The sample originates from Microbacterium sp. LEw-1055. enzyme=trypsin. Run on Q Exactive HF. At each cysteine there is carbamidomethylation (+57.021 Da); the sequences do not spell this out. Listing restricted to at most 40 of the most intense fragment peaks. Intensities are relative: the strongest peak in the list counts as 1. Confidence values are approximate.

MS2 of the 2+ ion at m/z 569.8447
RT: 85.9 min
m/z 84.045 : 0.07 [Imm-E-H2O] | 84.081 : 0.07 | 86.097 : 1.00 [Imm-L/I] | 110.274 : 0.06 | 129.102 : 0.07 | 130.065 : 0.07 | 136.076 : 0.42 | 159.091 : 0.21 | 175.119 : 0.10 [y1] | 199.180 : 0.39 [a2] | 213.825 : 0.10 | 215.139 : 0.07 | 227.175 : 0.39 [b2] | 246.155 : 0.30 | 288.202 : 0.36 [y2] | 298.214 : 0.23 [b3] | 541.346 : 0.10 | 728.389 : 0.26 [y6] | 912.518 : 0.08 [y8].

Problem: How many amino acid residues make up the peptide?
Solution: Its length is 10 residues.

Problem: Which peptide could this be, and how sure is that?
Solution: IIAIPVEDLR, confident, 99%

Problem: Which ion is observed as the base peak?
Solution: The ion Imm-L/I gives the peak at m/z 86.097; it corresponds to the immonium ion of leucine or isoleucine.

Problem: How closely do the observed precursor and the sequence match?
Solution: Using the theoretical m/z of 569.8452, one obtains an error of -0.8 ppm.

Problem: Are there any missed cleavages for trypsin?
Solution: There are none.

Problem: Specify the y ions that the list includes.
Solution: y1, y2, y6 and y8.